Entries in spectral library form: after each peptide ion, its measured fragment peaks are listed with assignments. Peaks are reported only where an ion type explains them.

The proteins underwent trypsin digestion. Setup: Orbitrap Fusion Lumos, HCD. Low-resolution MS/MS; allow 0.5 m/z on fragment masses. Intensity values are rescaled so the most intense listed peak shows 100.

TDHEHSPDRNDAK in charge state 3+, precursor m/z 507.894
218.14	36	y2
354.26	14	b6++ or b3
408.25	8	y7++
435.96	53	y11+++ or b11+++
447.10	8	y4
455.17	8	a4
483.27	9	b4
502.24	47	prec-H2O+++
520.44	16	y9++
584.93	19	y10++
653.03	100	b11++
688.52	19	b12++
815.42	10	y7
Estimated probability: 99%

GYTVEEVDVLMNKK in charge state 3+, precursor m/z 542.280
275.42	13	y2
317.37	11	y5++
322.39	23	b3
366.87	14	y6++
389.48	29	y3
403.40	14	b4-H2O
473.91	17	y8++
520.48	83	y4
521.47	22	y4 isotope
529.59	14	y9-H2O++
532.43	10	b5-H2O
536.71	57	prec-H2O+++
538.40	17	y9++
593.94	49	y10-H2O++
602.96	71	y10++
633.56	100	y5
634.54	36	y5 isotope
652.50	43	y11++
661.44	30	b6-H2O
662.42	11	b6-H2O isotope
694.21	11	y12-H2O++
702.99	56	y12++
732.56	51	y6
733.53	23	y6 isotope
760.47	15	b7-H2O
847.64	100	y7
848.53	49	y7 isotope
875.46	41	b8-H2O
876.44	18	b8-H2O isotope
946.64	62	y8
947.61	32	y8 isotope
1075.69	51	y9
1076.64	33	y9 isotope
1186.69	12	y10-H2O
1187.67	11	y10-H2O isotope
1204.71	85	y10
1205.63	55	y10 isotope
Estimated probability: 99%